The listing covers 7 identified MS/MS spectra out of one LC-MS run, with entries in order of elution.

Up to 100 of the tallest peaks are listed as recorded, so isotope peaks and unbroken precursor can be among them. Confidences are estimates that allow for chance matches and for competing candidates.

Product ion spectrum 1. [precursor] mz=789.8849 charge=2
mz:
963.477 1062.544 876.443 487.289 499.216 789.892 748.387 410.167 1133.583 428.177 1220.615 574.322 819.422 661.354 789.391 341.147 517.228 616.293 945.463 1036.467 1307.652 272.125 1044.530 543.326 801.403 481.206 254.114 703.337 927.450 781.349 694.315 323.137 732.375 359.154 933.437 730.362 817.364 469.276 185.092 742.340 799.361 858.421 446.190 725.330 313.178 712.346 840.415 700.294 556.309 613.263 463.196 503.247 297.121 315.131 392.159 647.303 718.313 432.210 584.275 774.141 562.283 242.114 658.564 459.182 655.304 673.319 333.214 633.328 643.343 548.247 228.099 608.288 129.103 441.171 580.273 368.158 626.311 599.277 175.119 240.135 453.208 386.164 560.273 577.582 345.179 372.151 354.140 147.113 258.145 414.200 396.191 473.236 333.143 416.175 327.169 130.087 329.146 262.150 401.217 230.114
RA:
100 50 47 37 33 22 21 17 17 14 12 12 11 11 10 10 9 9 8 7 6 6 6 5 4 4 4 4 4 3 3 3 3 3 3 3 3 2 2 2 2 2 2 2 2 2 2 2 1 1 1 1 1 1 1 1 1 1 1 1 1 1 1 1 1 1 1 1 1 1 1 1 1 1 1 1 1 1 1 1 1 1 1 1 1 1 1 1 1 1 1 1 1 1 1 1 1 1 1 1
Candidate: [Acetyl]-AASSSAVSGASSSPGSVK
ID confidence: near certain
Calculated monoisotopic mass: 1577.7533 Da | Bonds covered: 14 of 17 | Source protein: 2-oxoglutarate/malate translocase OMT (BN1205_021420, B6KDT4) | Protein's organism: Toxoplasma gondii | Residues whose order the peaks leave open: A1-A2, P14-G15, S16-V17
Peak annotations:
147.11 y1 +K
333.21 y3 +SV
487.29 y5 +PG
574.32 y6 +S
661.35 y7 +S
748.39 y8 +S
819.42 y9 +A
876.44 y10 +G
963.48 y11 +S
1062.54 y12 +V
1133.58 y13 +A
1220.62 y14 +S
1307.65 y15 +S
185.09 b2 +[Acetyl]-AA
272.13 b3 +S
359.15 b4 +S
446.19 b5 +S
517.23 b6 +A
616.29 b7 +V
129.10 y1-H2O
130.09 y1-NH3
469.28 y5-H2O
556.31 y6-H2O
643.34 y7-H2O
945.46 y11-H2O
473.24 y11-H2O++
1044.53 y12-H2O
254.11 b3-H2O
341.15 b4-H2O
428.18 b5-H2O
499.22 b6-H2O
742.34 b9-H2O
789.89 p++
240.14 int. SAV-H2O
242.11 int. SPG
258.15 int. SAV
329.15 int. SSPG
333.14 int. ASSS
345.18 int. SSAV

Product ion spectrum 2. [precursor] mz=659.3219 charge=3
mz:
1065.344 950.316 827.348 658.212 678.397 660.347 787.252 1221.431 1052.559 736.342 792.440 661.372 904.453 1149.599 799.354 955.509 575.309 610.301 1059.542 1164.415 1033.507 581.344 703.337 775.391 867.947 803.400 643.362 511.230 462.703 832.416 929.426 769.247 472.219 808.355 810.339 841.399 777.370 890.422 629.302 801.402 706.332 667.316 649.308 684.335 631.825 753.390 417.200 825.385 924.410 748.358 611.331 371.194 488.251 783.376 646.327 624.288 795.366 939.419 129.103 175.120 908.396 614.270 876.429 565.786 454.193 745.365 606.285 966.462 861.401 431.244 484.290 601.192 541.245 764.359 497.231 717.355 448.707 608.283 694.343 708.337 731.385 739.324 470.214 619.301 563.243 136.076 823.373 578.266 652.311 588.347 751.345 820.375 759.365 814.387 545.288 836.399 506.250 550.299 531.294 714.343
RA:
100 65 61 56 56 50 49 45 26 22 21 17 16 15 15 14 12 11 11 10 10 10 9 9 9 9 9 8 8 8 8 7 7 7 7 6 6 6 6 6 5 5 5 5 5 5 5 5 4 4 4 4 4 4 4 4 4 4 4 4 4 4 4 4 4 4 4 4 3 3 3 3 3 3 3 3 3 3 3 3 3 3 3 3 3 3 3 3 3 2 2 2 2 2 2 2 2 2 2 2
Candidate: GQTSHVGC[Carbamidomethyl]PPYNPPHVTK
ID confidence: near certain
Calculated monoisotopic mass: 1974.9370 Da | Bonds covered: 10 of 17 | Source protein: EGF family domain-containing protein (BN1205_013540, A0A125YRE7) | Protein's organism: Toxoplasma gondii | Residues whose order the peaks leave open: G1-H5, H15-K18
Peak annotations:
484.29 y4
581.34 y5 +P
678.40 y6 +P
792.44 y7 +N
955.51 y8 +Y
1052.56 y9 +P
1149.60 y10 +P
575.31 y10++
511.23 b5
610.30 b6 +V
667.32 b7 +G
827.35 b8 +C[Carbamidomethyl]
924.41 b9 +P
462.70 b9++
129.10 y1-H2O
661.37 y6-NH3
646.33 y11-H2O++
836.40 y15-H2O++
649.31 b7-H2O
810.34 b8-NH3
454.19 b9-NH3++
799.35 a8
431.24 int. PPHV
472.22 int. PPYN
706.33 int. PYNPPH
136.08 Imm-Y

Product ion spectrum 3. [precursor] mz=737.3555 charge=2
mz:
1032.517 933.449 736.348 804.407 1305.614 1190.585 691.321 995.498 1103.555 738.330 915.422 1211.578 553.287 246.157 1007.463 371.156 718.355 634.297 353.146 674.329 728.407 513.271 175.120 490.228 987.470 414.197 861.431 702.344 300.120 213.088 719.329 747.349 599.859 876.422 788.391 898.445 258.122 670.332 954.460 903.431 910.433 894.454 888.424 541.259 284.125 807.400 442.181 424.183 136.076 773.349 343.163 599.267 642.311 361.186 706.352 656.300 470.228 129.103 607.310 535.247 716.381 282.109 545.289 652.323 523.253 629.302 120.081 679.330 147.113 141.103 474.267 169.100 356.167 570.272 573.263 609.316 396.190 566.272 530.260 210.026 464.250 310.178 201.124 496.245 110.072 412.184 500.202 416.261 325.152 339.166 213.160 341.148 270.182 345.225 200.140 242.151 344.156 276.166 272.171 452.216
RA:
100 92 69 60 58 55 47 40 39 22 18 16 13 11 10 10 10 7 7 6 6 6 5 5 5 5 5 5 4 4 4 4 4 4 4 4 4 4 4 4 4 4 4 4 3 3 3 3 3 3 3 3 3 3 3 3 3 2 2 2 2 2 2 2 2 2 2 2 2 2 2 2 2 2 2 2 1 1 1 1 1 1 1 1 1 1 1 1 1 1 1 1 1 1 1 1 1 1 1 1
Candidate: APDSAVELGC[Carbamidomethyl]LDAR
ID confidence: near certain
Calculated monoisotopic mass: 1472.6929 Da | Bonds covered: 12 of 13 | Source protein: Membrane transporter PFB0275w (BN1205_002940, B6KHA7) | Protein's organism: Toxoplasma gondii | Residues whose order the peaks leave open: A1-P2
Peak annotations:
175.12 y1 +R
246.16 y2 +A
361.19 y3 +D
474.27 y4 +L
634.30 y5 +C[Carbamidomethyl]
691.32 y6 +G
804.41 y7 +L
933.45 y8 +E
1032.52 y9 +V
1103.56 y10 +A
1190.59 y11 +S
1305.61 y12 +D
169.10 b2 +AP
284.13 b3 +D
371.16 b4 +S
541.26 b6 +AV
344.16 y3-NH3
353.15 b4-H2O
424.18 b5-H2O
523.25 b6-H2O
141.10 a2
343.16 a4
513.27 a6
213.09 int. PD
282.11 int. PDS-H2O
300.12 int. PDS
470.23 int. PDSAV
599.27 int. PDSAVE

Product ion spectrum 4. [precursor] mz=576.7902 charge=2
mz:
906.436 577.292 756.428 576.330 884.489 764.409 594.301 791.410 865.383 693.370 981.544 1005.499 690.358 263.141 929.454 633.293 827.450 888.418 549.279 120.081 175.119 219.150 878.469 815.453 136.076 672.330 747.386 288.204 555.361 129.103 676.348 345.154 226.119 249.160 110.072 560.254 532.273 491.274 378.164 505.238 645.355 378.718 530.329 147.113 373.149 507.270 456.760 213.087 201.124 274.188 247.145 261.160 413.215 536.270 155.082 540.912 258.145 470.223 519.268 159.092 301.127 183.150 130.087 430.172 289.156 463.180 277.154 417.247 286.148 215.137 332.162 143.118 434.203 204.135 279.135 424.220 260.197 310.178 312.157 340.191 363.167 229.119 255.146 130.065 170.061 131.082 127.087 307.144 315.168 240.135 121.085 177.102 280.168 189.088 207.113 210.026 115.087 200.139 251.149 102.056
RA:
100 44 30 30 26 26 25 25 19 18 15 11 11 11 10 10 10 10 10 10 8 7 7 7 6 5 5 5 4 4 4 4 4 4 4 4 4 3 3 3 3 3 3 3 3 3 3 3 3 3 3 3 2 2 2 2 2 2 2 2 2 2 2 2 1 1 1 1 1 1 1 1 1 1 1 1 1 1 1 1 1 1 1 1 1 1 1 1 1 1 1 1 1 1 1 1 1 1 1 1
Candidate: FVDTIC[Carbamidomethyl]ELR
ID confidence: near certain
Calculated monoisotopic mass: 1151.5645 Da | Bonds covered: 7 of 8 | Residues whose order the peaks leave open: I5-C6
Peak annotations:
175.12 y1 +R
288.20 y2 +L
417.25 y3 +E
690.36 y5 +IC[Carbamidomethyl]
791.41 y6 +T
906.44 y7 +D
1005.50 y8 +V
247.15 b2 +FV
865.38 b7
560.25 y4-NH3
219.15 a2
102.06 Imm-E
120.08 Imm-F
121.09 Imm-F M+1

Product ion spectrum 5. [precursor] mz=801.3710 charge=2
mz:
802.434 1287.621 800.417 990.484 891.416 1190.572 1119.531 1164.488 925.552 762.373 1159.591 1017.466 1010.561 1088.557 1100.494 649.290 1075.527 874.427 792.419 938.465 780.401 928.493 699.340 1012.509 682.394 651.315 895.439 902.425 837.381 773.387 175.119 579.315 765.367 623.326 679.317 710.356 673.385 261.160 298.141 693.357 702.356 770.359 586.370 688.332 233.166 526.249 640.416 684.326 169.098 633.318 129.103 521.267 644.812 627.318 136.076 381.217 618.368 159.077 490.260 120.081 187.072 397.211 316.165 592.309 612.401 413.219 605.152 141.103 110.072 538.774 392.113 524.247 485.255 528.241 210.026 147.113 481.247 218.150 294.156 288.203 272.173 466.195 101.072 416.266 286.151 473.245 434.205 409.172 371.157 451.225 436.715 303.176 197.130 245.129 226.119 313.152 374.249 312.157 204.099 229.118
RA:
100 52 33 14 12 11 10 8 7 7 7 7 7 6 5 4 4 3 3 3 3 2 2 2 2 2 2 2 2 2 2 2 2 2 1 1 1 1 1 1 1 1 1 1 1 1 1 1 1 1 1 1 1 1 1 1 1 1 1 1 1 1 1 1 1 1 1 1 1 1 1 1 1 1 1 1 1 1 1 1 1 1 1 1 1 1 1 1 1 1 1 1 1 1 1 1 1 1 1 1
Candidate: DAQPAEVELC[Carbamidomethyl]WQR
ID confidence: near certain
Calculated monoisotopic mass: 1600.7304 Da | Bonds covered: 10 of 12 | Source protein: Selenide, water dikinase (BN1205_079830, V4ZM83) | Protein's organism: Toxoplasma gondii | Residues whose order the peaks leave open: D1-A2, C10-W11
Peak annotations:
175.12 y1 +R
303.18 y2 +Q
649.29 y4 +C[Carbamidomethyl]W
762.37 y5 +L
891.42 y6 +E
990.48 y7 +V
1119.53 y8 +E
1190.57 y9 +A
1287.62 y10 +P
187.07 b2 +DA
286.15 y2-NH3
699.34 y11-H2O++
466.20 b5-NH3
159.08 a2
141.10 int. PA-CO
169.10 int. PA
226.12 int. QP
229.12 int. EV
298.14 int. PAE
397.21 int. PAEV
526.25 int. PAEVE
101.07 Imm-Q

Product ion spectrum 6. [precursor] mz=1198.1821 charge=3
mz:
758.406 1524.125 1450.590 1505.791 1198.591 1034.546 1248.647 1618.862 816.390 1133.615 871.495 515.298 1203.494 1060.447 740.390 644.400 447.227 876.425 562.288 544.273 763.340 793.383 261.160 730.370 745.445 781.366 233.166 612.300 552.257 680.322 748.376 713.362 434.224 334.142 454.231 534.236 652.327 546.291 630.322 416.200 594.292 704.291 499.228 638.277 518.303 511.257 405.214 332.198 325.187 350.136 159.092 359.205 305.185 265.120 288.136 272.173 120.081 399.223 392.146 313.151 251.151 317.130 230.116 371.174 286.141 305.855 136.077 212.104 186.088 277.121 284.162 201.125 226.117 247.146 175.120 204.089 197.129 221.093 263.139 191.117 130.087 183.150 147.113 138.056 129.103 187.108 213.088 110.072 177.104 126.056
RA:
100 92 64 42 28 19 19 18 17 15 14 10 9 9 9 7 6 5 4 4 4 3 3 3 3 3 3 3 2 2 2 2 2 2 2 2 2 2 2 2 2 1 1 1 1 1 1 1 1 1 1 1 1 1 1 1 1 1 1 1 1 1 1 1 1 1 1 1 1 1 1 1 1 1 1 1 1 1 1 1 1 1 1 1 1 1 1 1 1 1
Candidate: LFADVFGGSFFGGRPEGEDDESSEEDGEDGVSPR
ID confidence: very likely
Calculated monoisotopic mass: 3591.5186 Da | Bonds covered: 12 of 33 | Source protein: Uncharacterized protein (BN1205_048040, V4YXR3) | Protein's organism: Toxoplasma gondii | Residues whose order the peaks leave open: L1-F2, G7-E24, E25-D26, G27-E28, G30-V31
Peak annotations:
175.12 y1 +R
272.17 y2 +P
359.21 y3 +S
515.30 y5 +GV
630.32 y6 +D
816.39 y8 +GE
1060.45 y10 +ED
1450.59 y28++
1524.13 y29++ +F
261.16 b2 +LF
332.20 b3 +A
447.23 b4 +D
546.29 b5 +V
876.43 b9-H2O
233.17 a2
187.11 int. VS
247.15 int. VF
284.16 int. VSP
286.14 int. ADV
334.14 int. FAD
120.08 Imm-F

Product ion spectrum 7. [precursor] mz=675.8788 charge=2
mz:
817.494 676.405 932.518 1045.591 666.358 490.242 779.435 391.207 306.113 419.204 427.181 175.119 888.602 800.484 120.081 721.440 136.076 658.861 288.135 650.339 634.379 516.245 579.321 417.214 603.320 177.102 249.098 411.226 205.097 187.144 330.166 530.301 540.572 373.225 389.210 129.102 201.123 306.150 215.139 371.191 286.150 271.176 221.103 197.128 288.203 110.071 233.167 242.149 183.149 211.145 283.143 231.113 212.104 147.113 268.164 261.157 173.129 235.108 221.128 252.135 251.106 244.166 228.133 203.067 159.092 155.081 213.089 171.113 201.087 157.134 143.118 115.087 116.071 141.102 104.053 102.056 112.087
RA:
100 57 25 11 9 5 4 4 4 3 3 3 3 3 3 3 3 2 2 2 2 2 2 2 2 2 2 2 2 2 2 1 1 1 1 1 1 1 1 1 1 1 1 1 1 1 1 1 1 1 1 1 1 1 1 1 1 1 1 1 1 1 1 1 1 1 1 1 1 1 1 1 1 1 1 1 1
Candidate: GFTLDPTAFLLR
ID confidence: very likely
Calculated monoisotopic mass: 1349.7343 Da | Bonds covered: 5 of 11 | Source protein: Uncharacterized protein (TGRH88_077480, A0A7J6K5Y6) | Protein's organism: Toxoplasma gondii | Residues whose order the peaks leave open: G1-F2, T3-L4, P6-L10
Peak annotations:
175.12 y1 +R
288.20 y2 +L
817.49 y7
932.52 y8 +D
205.10 b2 +GF
271.18 y2-NH3
288.14 b3-H2O
516.25 b5-H2O
177.10 a2
187.14 int. TL-CO
197.13 int. TL-H2O
213.09 int. DP
215.14 int. TL
330.17 int. TLD
417.21 int. PTAF
530.30 int. PTAFL
112.09 Imm-R-NH3
120.08 Imm-F

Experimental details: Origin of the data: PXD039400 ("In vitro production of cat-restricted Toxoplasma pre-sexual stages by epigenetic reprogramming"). Species in the dataset: Homo sapiens and Toxoplasma gondii RH. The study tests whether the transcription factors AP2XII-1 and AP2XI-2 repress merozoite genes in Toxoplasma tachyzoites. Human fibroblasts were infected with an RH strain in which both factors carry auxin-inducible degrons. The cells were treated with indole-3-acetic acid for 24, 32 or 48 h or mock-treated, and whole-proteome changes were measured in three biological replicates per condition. Sample details: strain: RH AP2XII-1 mAID / AP2XI-2 mAID; material: infected human foreskin fibroblast cells; genotype: AP2XII-1 and AP2XI-2 conditional double knockdown (auxin-inducible degron); treatment: indole-3-acetic acid (AP2 depletion); time: 48 h; medium: DMEM with 10% fetal bovine serum. Proteolysis: trypsin. Run on Q Exactive HF.